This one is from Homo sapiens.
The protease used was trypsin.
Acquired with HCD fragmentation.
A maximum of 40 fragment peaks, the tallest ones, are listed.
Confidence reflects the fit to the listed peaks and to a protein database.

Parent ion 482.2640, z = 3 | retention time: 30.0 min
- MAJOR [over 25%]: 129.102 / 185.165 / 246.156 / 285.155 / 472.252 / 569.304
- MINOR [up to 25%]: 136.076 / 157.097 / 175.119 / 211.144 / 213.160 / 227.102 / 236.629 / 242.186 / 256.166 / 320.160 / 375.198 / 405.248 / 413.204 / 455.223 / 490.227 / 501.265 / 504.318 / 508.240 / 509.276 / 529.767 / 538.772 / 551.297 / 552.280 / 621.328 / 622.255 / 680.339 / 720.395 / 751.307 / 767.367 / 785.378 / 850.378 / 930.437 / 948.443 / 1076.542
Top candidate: GVVIKYSEPPEAR
Assignment confidence: firm
Other candidates: none close
PTMs: none
Elemental formula: C65H105N17O20
Calculated monoisotopic mass: 1443.7722 Da
Precursor mass error: -1.4 ppm
Intensity explained: 89%
Cleavages seen: 10 of 12
Protein's organism: Homo sapiens
Precursor neutral mass: 1443.770 Da
Order not shown by the fragments: G1-V2, S7-E8
Fragment matches: a2 129.102 | immonium Y 136.076 | b2 157.097 | y1 175.119 | internal VI-CO 185.165 | internal VI 213.160 | internal EP 227.102 | y4++ 236.629 | internal IK 242.186 | y2 246.156 | b3 256.166 | y5++ 285.155 | y3 375.198 | internal IKY 405.248 | y4-NH3 455.223 | y4 472.252 | internal VIKY 504.318 | internal KYSE 508.240 | y9-H2O++ 529.767 | y9++ 538.772 | y5-H2O 551.297 | y5-NH3 552.280 | y5 569.304 | y6-H2O 680.339 | y7-H2O 767.367 | y7 785.378 | y8-H2O 930.437 | y8 948.443 | y9 1076.542